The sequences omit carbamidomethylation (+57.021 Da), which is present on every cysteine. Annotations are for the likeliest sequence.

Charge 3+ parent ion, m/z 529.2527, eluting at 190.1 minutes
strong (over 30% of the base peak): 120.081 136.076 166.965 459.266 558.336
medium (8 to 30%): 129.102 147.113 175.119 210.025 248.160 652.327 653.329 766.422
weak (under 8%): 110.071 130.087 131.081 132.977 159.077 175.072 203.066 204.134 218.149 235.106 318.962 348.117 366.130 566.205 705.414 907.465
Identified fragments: 175.119 is y1 +R; 459.266 is y4 +GQV; 558.336 is y5 +V; 907.465 is y8 +SDF; 203.066 is b2 +DS; 366.130 is b3 +Y; 566.205 is b5 +AE; 348.117 is b3-18; 175.072 is a2; 235.106 is internal-YA; 120.081 is imm F; 136.076 is imm Y
Assignment: DSYAELSDFVGQVR
Confidence: almost certain, 99%
Molecular formula: C69H104N18O25; Precursor error: -3.6 ppm; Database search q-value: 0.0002; Organism: Pseudomonas putida

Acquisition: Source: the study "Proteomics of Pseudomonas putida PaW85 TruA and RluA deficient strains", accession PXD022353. The sample was sourced from Pseudomonas putida KT2440. Recorded for this sample: strain: PaW85 (KT2440 isogenic); material: whole cells; genotype: rluA deletion; medium: M9 glucose + casamino acids; time: mid-log phase. Protease: trypsin. Source instrument: LTQ Orbitrap XL.